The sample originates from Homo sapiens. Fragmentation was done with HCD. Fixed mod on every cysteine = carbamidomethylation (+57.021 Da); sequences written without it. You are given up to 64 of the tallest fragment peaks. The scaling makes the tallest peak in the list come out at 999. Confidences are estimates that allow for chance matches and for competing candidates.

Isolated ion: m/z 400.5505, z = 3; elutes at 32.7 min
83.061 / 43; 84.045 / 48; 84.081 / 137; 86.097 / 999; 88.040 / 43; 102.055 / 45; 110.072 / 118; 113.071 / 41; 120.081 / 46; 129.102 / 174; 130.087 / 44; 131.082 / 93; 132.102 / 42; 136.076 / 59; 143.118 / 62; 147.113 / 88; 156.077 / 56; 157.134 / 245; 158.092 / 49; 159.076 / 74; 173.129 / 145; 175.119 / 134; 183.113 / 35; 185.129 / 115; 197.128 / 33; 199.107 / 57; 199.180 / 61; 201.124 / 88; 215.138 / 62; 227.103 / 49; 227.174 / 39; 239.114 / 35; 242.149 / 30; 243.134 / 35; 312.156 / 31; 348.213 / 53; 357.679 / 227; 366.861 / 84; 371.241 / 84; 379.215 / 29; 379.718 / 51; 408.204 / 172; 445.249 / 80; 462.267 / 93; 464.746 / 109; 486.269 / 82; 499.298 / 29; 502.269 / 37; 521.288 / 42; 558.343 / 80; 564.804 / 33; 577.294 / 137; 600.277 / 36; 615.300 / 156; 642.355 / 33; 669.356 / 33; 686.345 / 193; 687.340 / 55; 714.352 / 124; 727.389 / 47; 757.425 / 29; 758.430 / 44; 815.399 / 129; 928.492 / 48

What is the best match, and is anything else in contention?
ASILTHDSSIR
Probability correct: 99%

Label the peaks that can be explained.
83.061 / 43 unassigned; 84.045 / 48 unassigned; 84.081 / 137 unassigned; 86.097 / 999 Imm-L/I; 88.040 / 43 Imm-D; 102.055 / 45 unassigned; 110.072 / 118 Imm-H; 113.071 / 41 unassigned; 120.081 / 46 unassigned; 129.102 / 174 unassigned; 130.087 / 44 unassigned; 131.082 / 93 a2; 132.102 / 42 unassigned; 136.076 / 59 unassigned; 143.118 / 62 unassigned; 147.113 / 88 unassigned; 156.077 / 56 unassigned; 157.134 / 245 unassigned; 158.092 / 49 y1-NH3; 159.076 / 74 b2; 173.129 / 145 internal SI-CO; 175.119 / 134 y1; 183.113 / 35 internal SI-H2O; 185.129 / 115 unassigned; 197.128 / 33 internal LT-H2O; 199.107 / 57 unassigned; 199.180 / 61 internal IL-CO; 201.124 / 88 internal SI; 215.138 / 62 internal LT; 227.103 / 49 unassigned; 227.174 / 39 internal IL; 239.114 / 35 internal TH; 242.149 / 30 unassigned; 243.134 / 35 unassigned; 312.156 / 31 unassigned; 348.213 / 53 unassigned; 357.679 / 227 y6++; 366.861 / 84 unassigned; 371.241 / 84 unassigned; 379.215 / 29 unassigned; 379.718 / 51 unassigned; 408.204 / 172 y7++; 445.249 / 80 unassigned; 462.267 / 93 y4; 464.746 / 109 y8++; 486.269 / 82 unassigned; 499.298 / 29 unassigned; 502.269 / 37 unassigned; 521.288 / 42 y9++; 558.343 / 80 unassigned; 564.804 / 33 y10++; 577.294 / 137 y5; 600.277 / 36 unassigned; 615.300 / 156 unassigned; 642.355 / 33 unassigned; 669.356 / 33 unassigned; 686.345 / 193 unassigned; 687.340 / 55 unassigned; 714.352 / 124 y6; 727.389 / 47 unassigned; 757.425 / 29 unassigned; 758.430 / 44 unassigned; 815.399 / 129 y7; 928.492 / 48 y8